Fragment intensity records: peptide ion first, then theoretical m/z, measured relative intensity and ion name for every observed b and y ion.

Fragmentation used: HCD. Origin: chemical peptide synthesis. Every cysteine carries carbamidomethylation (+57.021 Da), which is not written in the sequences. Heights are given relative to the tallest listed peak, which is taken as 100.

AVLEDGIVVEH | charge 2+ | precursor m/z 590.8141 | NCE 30
mass=1010.515;height=80 <y9>
mass=897.431;height=75 <y8>
mass=768.389;height=100 <y7>
mass=698.372;height=3 <b7>
mass=653.362;height=45 <y6>
mass=596.340;height=7 <y5>
mass=528.266;height=10 <b5>
mass=505.761;height=14 <y9 2+>
mass=483.256;height=51 <y4>
mass=413.239;height=5 <b4>
mass=384.188;height=47 <y3>
mass=285.119;height=37 <y2>
mass=284.197;height=36 <b3>
mass=171.113;height=100 <b2>
mass=156.077;height=34 <y1>

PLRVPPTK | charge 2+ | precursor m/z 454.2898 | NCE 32
mass=810.520;height=19 <y7>
mass=761.467;height=38 <b7>
mass=697.436;height=13 <y6>
mass=563.366;height=13 <b5>
mass=466.314;height=60 <b4>
mass=442.266;height=25 <y4>
mass=381.237;height=11 <b7 2+>
mass=367.245;height=48 <b3>
mass=345.213;height=20 <y3>
mass=330.713;height=33 <b6 2+>
mass=282.187;height=100 <b5 2+>
mass=233.660;height=14 <b4 2+>
mass=211.144;height=3 <b2>
mass=147.113;height=70 <y1>

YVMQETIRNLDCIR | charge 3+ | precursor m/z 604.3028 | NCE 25
mass=824.419;height=10 <y13 2+>
mass=774.885;height=100 <y12 2+>
mass=709.364;height=18 <y11 2+>
mass=645.335;height=9 <y10 2+>
mass=580.814;height=4 <y9 2+>
mass=563.261;height=1 <y4>
mass=511.260;height=2 <b8 2+>
mass=473.748;height=1 <y7 2+>
mass=448.234;height=2 <y3>
mass=263.139;height=14 <b2>

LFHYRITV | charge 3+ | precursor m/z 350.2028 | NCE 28
mass=830.467;height=2 <b6>
mass=788.441;height=10 <y6>
mass=717.383;height=10 <b5>
mass=651.382;height=100 <y5>
mass=488.319;height=12 <y4>
mass=468.259;height=40 <y7 2+>
mass=466.261;height=6 <b7 2+>
mass=415.737;height=7 <b6 2+>
mass=398.219;height=8 <b3>
mass=394.724;height=96 <y6 2+>
mass=359.195;height=40 <b5 2+>
mass=261.160;height=4 <b2>
mass=219.134;height=7 <y2>
mass=199.613;height=1 <b3 2+>
mass=118.086;height=14 <y1>
mass=110.071;height=22 <H immonium>